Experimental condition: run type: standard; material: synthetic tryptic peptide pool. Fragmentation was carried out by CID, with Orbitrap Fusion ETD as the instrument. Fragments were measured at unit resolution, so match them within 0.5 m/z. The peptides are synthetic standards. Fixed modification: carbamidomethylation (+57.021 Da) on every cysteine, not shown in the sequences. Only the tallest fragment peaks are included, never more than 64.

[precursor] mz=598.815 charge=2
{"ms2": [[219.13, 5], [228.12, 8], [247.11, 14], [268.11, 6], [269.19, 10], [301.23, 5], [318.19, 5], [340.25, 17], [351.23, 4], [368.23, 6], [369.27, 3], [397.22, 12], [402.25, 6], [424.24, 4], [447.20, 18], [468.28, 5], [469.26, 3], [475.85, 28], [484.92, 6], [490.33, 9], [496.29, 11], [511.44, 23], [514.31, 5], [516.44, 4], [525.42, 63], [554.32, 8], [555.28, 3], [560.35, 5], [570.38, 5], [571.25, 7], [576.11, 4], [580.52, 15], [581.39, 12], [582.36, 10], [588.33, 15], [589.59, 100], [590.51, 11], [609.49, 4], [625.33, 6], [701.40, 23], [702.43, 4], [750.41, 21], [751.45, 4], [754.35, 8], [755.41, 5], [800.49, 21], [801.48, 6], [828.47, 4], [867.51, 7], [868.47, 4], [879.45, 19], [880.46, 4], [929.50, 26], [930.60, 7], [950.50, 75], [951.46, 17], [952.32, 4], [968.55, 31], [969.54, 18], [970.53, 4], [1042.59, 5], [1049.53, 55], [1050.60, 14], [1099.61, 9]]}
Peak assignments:
| m/z | ion |
|---|---|
| 318.19 | y3 +AVE |
| 447.20 | y4 +E |
| 950.50 | y8 |
| 1049.53 | y9 +V |
| 490.33 | b4 |
| 750.41 | b6 +LF |
| 879.45 | b7 +E |
| 219.13 | a2 |
| 247.11 | y2 or b2 |
| 475.85 | y8^2 or b8^2 |
| 525.42 | y9^2 or b9^2 |
| 589.59 | parent-H2O^2 |
| 751.45 | b6 iso1 |
| 880.46 | b7 iso1 |
| 951.46 | y8 iso1 |
| 1050.60 | y9 iso1 |
Ranking:
1. FVDKLFEAVE (fairly confident, 90%)
Calculated mass: 1195.6125 Da
Cleavages seen: 5 of 9
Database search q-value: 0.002
Residues whose order the peaks leave open: D3-K4, L5-F6, A8-E10